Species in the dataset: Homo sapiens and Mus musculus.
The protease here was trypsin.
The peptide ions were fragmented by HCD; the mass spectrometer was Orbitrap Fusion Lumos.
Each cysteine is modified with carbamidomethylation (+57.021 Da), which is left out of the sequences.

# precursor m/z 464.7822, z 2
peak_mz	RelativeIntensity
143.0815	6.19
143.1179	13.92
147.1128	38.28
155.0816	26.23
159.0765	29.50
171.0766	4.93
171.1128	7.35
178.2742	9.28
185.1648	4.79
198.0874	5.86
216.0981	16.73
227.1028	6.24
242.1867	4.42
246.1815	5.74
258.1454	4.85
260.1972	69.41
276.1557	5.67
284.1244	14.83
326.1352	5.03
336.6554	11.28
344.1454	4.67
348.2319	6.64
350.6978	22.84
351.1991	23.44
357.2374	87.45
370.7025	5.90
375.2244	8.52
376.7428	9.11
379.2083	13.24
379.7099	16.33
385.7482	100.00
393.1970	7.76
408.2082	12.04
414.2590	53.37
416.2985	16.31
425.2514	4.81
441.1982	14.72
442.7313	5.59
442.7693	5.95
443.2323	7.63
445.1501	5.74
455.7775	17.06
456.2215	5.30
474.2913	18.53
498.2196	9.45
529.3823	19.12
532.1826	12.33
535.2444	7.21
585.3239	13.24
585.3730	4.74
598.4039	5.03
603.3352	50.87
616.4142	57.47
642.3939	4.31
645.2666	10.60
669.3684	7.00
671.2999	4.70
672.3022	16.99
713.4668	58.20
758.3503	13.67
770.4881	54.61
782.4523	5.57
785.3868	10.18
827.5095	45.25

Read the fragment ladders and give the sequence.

Precursor neutral mass is 927.550 Da (m/z 464.7822, charge state 2+).

We read the y series from the C-terminus, starting from water plus a proton (19.018):
y1 147.1128: +128.0950 = K
y2 260.1972: +113.0844 = L/I
y3 416.2985: +156.1013 = R
y4 529.3823: +113.0838 = L/I
y5 616.4142: +87.0319 = S
y6 713.4668: +97.0526 = P
y7 770.4881: +57.0213 = G
y8 827.5095: +57.0214 = G
Between the last y ion and the whole peptide (MH+): 101.05 = T

Here is the b series, read from the N-terminus and starting from a proton (1.007):
b2 159.0765: +158.0692 = tentatively A + S, or G + T, order unknown
b3 216.0981: +57.0216 = G
b? 669.3684: +453.2703 = a gap of unknown composition
b? 782.4523: +113.0839 = L/I
Remaining mass between the last b ion and MH+ - H2O: 128.09 = K

The sequence assigned to this spectrum is TGGPSIRIK, and its computed mass is 927.550 Da. Telling L from I takes more than these masses.

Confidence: confident
Ion assignments: 147.1128 y1 | 155.0816 internal-GP | 159.0765 b2 | 198.0874 b3-H2O | 216.0981 b3 | 242.1867 y2-H2O | 260.1972 y2 | 348.2319 y6-H2O²⁺ | 357.2374 y6²⁺ | 376.7428 y7-H2O²⁺ | 385.7482 y7²⁺ | 414.2590 y8²⁺ | 416.2985 y3 | 455.7775 p-H2O²⁺ | 529.3823 y4 | 598.4039 y5-H2O | 616.4142 y5 | 669.3684 b7 | 713.4668 y6 | 770.4881 y7 | 782.4523 b8 | 827.5095 y8